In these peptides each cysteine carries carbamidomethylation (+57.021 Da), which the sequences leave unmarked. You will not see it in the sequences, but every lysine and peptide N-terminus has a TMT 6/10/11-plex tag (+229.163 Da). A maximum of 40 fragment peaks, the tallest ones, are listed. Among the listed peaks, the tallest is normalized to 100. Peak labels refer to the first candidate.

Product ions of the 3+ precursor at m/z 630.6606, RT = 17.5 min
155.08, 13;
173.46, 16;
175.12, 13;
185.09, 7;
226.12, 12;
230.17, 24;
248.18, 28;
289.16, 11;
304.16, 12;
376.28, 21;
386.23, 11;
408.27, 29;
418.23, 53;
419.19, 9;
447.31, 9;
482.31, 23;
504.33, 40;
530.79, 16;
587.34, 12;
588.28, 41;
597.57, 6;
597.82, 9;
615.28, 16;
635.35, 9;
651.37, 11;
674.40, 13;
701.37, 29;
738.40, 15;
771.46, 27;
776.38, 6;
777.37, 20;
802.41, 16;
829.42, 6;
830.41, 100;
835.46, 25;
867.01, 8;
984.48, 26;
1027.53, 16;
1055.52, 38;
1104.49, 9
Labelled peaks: internal-PG = 155.08 | internal-PS = 185.09 | internal-PGA = 226.12 | tag ion = 230.17 | y1 = 376.28 | y6-CH4SO^2 = 386.23 | y6^2 = 418.23 | y2 = 447.31 | y3 = 504.33 | y9^2 = 530.79 | b3 = 588.28 | y4 = 651.37 | y5-CH4SO = 674.40 | b4 = 701.37 | y5 = 738.40 | y6-CH4SO = 771.46 | a5 = 802.41 | b5 = 830.41 | y6 = 835.46 | b7 = 984.48 | a8 = 1027.53 | b8 = 1055.52
Putative peptide: DQDLEPGAPSM(ox)GAK
Reliability: confident
Competing matches: -
Modifications: oxidation on M11
Precursor mass error: -0.3 ppm
Intensity explained: 70%
Protein's organism: Homo sapiens
Residues the ladder does not order: D1-D3, P6-G7

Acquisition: Origin (species): Homo sapiens. Conditions of this sample: material: sperm from semen; clinical group: normal. The protease used was trypsin. For these measurements the instrument was Orbitrap Fusion and fragmentation was done by HCD.